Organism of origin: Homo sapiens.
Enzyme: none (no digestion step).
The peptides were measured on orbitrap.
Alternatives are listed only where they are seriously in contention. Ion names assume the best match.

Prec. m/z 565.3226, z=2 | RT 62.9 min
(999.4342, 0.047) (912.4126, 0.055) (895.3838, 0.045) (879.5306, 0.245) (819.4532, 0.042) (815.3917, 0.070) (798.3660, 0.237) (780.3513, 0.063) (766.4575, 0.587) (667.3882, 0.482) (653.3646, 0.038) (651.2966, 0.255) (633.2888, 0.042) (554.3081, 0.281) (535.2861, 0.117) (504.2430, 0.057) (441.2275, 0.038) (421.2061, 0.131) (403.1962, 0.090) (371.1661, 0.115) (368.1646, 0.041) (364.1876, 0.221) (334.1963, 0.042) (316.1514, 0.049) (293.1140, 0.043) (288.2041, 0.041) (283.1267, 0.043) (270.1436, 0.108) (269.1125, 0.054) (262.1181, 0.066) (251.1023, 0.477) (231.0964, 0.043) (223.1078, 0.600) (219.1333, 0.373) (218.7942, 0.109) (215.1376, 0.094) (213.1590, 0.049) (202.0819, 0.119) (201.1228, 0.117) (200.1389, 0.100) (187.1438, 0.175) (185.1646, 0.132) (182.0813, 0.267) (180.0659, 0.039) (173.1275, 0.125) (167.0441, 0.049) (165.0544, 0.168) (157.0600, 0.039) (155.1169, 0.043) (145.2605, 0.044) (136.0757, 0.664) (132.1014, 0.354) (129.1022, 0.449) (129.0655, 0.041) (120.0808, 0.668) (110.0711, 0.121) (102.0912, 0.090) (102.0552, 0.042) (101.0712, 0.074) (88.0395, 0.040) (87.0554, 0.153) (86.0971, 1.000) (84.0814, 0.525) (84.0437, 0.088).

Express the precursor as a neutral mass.
1128.631 Da, obtained as 2 × (m/z − 1.00728).

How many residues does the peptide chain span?
Peptide length = 9 residues.

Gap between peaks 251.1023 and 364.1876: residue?
The gap comes to 113.0853. The residue that fits is leucine or isoleucine (L/I), residue mass 113.0841.

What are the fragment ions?
132.10: y1; 288.20: y2; 554.31: y4; 667.39: y5; 334.20: y5(2+); 766.46: y6; 879.53: y7; 251.10: b2; 364.19: b3; 223.11: a2; 185.16: int(LV-CO); 213.16: int(LV); 84.04: E-H2O immonium; 86.10: L/I immonium; 102.06: E immonium; 110.07: H immonium; 136.08: Y immonium

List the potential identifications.
SYLVIHERI
Posterior probability: 0.99
Other candidates: none in contention

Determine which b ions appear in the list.
b2 and b3.